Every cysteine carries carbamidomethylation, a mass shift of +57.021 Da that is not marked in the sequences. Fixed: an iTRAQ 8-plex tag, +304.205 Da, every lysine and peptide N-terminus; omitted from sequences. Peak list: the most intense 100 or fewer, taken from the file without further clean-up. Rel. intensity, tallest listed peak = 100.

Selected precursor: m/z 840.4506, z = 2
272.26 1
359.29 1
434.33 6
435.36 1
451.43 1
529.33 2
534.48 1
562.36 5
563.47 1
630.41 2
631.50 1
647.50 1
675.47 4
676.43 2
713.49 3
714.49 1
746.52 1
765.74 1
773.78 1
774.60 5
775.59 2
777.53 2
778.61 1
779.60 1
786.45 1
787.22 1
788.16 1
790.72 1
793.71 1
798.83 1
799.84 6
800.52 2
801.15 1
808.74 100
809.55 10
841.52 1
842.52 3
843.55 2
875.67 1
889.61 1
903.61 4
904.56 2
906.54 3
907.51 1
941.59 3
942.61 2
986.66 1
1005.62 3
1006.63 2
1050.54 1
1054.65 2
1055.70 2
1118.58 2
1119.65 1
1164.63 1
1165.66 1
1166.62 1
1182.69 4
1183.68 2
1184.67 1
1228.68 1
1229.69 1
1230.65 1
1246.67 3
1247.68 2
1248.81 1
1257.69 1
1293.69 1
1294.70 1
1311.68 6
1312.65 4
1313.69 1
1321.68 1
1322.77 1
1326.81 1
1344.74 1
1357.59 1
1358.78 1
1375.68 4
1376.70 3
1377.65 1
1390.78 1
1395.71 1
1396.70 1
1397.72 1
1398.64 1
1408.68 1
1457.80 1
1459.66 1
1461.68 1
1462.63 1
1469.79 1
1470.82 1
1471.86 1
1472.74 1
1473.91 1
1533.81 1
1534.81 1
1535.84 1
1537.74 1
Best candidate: EQLVEM(+15.99)TGLSPR, probable, 90%
Formula: C64[13C]7H122N19[15N]O24S; Precursor error: -0.0 ppm; Matched intensity: 18%; Backbone bonds with an ion: 5 of 11; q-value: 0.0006; Neutral mass: 1678.887 Da
Fragment matches:
  434.33 b(1)
  562.36 b(2)
  774.60 b(4)
  903.61 b(5)
  675.47 b(3)
  1005.62 y(9)
  906.54 y(8)
  1246.67 y(11)
  777.53 y(7)
  775.59 b(4) 13C
  904.56 b(5) 13C
  1247.68 y(11) 13C
  676.43 b(3) 13C
  1006.63 y(9) 13C
  563.47 b(2) 13C
  907.51 y(8) 13C
  778.61 y(7) 13C
  435.36 b(1) 13C

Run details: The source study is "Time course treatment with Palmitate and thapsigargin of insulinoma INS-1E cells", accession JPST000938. Sampled organism(s): Rattus rattus. The sample: material: INS-1E insulinoma cells; strain: INS-1E. Digestion protease: trypsin. Run on LTQ Orbitrap Velos, fragmented with CID. The fragment scans are low resolution (about ±0.5 m/z).